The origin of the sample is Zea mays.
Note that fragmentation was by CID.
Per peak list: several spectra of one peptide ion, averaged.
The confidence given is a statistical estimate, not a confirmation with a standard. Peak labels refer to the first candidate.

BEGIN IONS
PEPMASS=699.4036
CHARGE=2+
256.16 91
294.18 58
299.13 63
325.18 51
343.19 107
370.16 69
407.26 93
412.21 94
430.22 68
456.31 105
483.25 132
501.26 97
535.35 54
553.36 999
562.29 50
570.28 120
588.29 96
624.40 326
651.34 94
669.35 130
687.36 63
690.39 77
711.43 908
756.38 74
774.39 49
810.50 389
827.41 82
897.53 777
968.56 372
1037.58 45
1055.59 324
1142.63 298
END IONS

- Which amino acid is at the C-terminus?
  Lysine [K].

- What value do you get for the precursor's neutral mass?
  Neutral mass: 1396.793 Da; formula: (m/z − 1.00728) × 2.

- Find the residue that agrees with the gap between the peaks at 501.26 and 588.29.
  The spacing comes out at 87.03. That corresponds to serine (S), residue mass 87.03.

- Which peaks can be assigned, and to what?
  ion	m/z
b3	256.16
PPV internal	294.18
b4-H2O	325.18
b4	343.19
PPVI internal	407.26
b5-H2O	412.21
b5	430.22
y4	456.31
b6-H2O	483.25
b6	501.26
y5	553.36
b7-H2O	570.28
b7	588.29
y6	624.40
b8-H2O	669.35
b8	687.36
parent-H2O^2	690.39
y7	711.43
b9-H2O	756.38
b9	774.39
y8	810.50
b10-H2O	827.41
y9	897.53
y10	968.56
y11-H2O	1037.58
y11	1055.59
y12	1142.63

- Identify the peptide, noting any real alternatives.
  AALSSASVSAPPVIK, probability 99%

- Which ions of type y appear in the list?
  y4, y5, y6, y7, y8, y9, y10, y11 and y12.

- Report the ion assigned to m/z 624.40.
  m/z: 624.40 | Ion: y6 | Description: the last 6 residues (APPVIK), charge 1+